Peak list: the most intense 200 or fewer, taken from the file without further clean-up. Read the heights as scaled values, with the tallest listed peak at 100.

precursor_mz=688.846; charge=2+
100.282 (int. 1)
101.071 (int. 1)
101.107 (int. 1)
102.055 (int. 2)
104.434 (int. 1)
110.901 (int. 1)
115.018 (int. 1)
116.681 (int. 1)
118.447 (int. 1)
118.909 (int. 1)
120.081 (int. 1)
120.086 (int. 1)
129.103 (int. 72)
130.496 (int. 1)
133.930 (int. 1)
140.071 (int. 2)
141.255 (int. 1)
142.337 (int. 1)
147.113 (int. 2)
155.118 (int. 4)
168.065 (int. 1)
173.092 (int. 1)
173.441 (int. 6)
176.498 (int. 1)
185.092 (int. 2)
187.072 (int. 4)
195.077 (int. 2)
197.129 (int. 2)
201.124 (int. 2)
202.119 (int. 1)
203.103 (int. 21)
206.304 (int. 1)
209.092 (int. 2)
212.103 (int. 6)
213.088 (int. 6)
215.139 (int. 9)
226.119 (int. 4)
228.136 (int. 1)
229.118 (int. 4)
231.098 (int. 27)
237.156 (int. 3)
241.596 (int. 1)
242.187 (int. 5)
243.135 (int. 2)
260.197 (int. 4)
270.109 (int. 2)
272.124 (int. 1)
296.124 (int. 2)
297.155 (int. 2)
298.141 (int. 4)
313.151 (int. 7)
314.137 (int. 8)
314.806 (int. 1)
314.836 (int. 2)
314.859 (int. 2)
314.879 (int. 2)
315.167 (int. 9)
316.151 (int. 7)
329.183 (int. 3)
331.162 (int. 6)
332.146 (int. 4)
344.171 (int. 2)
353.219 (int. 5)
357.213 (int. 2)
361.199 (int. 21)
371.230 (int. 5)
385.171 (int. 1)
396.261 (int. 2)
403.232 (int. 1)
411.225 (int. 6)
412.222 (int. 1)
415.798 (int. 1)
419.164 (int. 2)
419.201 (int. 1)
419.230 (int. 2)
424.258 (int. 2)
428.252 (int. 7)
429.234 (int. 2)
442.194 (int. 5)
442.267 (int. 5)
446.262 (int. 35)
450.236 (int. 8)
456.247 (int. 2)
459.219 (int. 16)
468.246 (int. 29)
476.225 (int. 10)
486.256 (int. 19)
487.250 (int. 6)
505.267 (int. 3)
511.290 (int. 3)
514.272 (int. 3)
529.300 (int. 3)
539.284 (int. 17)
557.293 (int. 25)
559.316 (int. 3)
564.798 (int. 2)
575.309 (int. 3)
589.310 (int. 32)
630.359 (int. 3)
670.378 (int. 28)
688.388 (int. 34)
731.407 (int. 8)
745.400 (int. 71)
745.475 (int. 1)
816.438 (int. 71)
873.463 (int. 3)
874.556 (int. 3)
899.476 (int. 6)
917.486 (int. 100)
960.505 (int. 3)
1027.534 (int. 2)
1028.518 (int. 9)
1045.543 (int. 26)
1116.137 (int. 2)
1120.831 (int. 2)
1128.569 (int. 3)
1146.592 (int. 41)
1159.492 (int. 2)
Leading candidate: TETQTAGVIDRW
Confidence: 0.99
Elemental formula: C59H93N17O21 | Matched intensity: 51% | Bonds covered: 8 of 11 | Protein match: Nesprin-1 (SYNE1, Q8NF91) | Position in protein: 8410-8421 | Protein's organism: Homo sapiens
Assignments: [(917.486, "y8"), (745.400, "y6"), (816.438, "y7"), (1146.592, "y10"), (589.310, "y4"), (231.098, "b2"), (1045.543, "y9"), (361.199, "y2"), (203.103, "a2"), (476.225, "y3"), (1028.518, "y9-NH3"), (314.137, "b3-H2O"), (450.236, "y8-H2O^2"), (313.151, "int TQT-H2O"), (213.088, "b2-H2O"), (331.162, "int TQT"), (899.476, "y8-H2O"), (442.194, "b4-H2O"), (332.146, "b3"), (229.118, "int ID"), (329.183, "int TAGV"), (514.272, "y9-H2O^2"), (564.798, "y10-H2O^2"), (1027.534, "y9-H2O"), (201.124, "int ID-CO"), (102.055, "Imm-E"), (344.171, "y2-NH3"), (228.136, "int AGV"), (101.071, "Imm-Q"), (173.092, "int TA")]

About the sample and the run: Sample origin: Homo sapiens. Digestion: none; peptides measured without protease treatment. Instrument | Orbitrap Fusion.